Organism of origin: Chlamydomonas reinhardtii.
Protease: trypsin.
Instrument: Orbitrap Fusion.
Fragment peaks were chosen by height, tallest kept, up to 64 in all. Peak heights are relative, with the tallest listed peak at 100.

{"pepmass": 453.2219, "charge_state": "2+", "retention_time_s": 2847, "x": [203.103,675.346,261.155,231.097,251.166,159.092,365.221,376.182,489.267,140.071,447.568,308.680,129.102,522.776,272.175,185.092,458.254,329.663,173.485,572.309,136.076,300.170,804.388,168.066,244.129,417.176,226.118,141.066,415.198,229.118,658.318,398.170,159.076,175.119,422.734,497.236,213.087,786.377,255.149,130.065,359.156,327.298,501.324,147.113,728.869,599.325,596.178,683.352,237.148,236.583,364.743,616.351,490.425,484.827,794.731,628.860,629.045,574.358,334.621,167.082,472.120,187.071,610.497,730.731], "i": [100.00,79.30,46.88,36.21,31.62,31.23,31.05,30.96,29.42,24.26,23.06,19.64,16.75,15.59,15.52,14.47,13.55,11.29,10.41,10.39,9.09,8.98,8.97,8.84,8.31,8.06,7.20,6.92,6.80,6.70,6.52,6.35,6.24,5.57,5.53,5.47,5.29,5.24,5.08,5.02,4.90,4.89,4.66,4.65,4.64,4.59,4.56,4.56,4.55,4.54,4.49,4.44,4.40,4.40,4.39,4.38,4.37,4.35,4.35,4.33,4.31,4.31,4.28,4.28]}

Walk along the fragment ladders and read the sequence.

Charge 2+ and m/z 453.2219 put the neutral mass of the precursor at 904.429 Da.

y series, read from the C-terminus, beginning at water plus a proton (19.018):
y1 147.113: +128.095 = K
y2 261.155: +114.042 = N
y3 376.182: +115.027 = D
y4 489.267: +113.085 = L/I
y5 675.346: +186.079 = W
y6 804.388: +129.042 = E
From: last y ion; to: whole peptide (MH+); difference: 101.05 = T

The b-ion series, read from the N-terminus, with a start of 1.007 (one proton):
b2 231.097: +230.090 = possibly E + T, or M + V
b3 417.176: +186.079 = W

TEWLDNK matches; calculated mass 904.429 Da. Note that the steps do not separate L from I.

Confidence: 0.99
What each peak is:
- y1-H2O, 129.102
- y1, 147.113
- imm. W, 159.092
- a2, 203.103
- b2-H2O, 213.087
- internal LD, 229.118
- b2, 231.097
- y2-NH3, 244.129
- y2, 261.155
- internal WL-CO, 272.175
- internal WL, 300.170
- y5-NH3 2+, 329.663
- y3-NH3, 359.156
- y3, 376.182
- internal WLD, 415.198
- b3, 417.176
- y4, 489.267
- y5-NH3, 658.318
- y5, 675.346
- y6-H2O, 786.377
- y6, 804.388